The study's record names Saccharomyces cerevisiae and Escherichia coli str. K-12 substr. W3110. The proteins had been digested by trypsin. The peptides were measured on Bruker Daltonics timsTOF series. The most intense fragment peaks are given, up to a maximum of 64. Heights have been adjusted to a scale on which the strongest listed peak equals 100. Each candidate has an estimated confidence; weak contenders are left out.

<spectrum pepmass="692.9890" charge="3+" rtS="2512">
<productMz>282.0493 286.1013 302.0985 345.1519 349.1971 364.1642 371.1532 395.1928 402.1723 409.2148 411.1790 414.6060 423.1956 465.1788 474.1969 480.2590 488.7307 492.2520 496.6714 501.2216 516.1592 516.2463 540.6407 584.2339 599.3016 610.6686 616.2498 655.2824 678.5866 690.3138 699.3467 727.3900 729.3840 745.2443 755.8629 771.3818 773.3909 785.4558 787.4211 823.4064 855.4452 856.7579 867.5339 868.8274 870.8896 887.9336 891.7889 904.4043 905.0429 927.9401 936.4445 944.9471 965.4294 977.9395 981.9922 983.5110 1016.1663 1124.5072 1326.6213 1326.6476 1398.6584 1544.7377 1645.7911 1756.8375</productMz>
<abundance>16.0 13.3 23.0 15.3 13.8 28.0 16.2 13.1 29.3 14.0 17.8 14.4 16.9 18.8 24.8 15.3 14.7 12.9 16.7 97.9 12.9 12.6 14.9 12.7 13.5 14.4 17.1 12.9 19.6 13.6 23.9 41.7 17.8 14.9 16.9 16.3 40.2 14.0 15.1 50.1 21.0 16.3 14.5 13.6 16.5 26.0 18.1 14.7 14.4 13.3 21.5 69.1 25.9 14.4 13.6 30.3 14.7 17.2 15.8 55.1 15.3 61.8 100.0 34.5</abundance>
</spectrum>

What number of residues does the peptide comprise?
It contains 18 residues.

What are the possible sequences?
STDQTFADDLQQLLHC(cam)GK
Probability: 0.99

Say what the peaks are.
364.1642 is y3; 501.2216 is y4; 727.3900 is y6; 855.4452 is y7; 983.5110 is y8; 492.2520 is y8²⁺; 1326.6476 is y11; 699.3467 is y12²⁺; 1544.7377 is y13; 1645.7911 is y14; 823.4064 is y14²⁺; 944.9471 is y16²⁺; 1756.8375 is y15-NH3; 936.4445 is y16-NH3²⁺; 286.1013 is b3-H2O; 302.0985 is internal ADD; 411.1790 is internal LHC(cam)

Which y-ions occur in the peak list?
y3, y4, y6, y7, y8, y11, y12, y13, y14 and y16.

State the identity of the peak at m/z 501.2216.
Peak m/z 501.2216 -> y4: the last 4 residues (HCGK), charge 1+.

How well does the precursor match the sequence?
The calculated m/z comes out at 692.9933, for an error of -6.3 ppm.

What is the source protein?
Glycerol-3-phosphate dehydrogenase [NAD(P)+] (gpsA, P0A6S9, Escherichia coli), residues 158 to 175.